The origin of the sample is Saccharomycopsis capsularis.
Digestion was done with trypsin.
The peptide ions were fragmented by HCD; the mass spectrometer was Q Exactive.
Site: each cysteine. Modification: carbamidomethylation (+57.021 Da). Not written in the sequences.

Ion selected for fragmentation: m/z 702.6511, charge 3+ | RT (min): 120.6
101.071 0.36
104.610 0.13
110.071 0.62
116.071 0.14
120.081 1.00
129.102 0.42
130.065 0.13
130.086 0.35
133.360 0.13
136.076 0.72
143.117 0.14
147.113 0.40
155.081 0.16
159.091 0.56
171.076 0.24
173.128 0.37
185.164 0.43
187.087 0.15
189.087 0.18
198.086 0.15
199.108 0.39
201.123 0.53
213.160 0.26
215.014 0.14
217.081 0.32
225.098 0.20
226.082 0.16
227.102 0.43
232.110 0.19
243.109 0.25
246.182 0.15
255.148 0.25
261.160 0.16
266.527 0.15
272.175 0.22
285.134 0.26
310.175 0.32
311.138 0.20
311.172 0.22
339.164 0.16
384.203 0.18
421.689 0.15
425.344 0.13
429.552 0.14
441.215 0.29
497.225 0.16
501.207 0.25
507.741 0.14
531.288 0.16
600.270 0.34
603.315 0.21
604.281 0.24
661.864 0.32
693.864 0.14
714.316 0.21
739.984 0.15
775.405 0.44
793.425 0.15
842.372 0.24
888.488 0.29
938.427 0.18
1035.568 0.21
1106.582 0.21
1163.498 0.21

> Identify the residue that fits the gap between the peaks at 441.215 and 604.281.
Gap 163.066: tyrosine (Y), residue mass 163.063.

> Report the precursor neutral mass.
Mass (neutral) 2104.931 Da, computed as (m/z − 1.00728) × 3.

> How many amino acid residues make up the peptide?
A total of 16 residues.

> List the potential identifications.
TDFHVNQTPEWFYMYK
Estimated confidence: 0.99

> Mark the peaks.
120.081: F immonium
136.076: Y immonium
110.071: H immonium
159.091: W immonium
129.102: y1-H2O
147.113: y1
101.071: Q immonium
130.086: y1-NH3
600.270: b5
217.081: b2
310.175: y2
441.215: y3
501.207: b4
604.281: y4
842.372: b7
714.316: b6
189.087: a2
384.203: internal FHV
421.689: b7++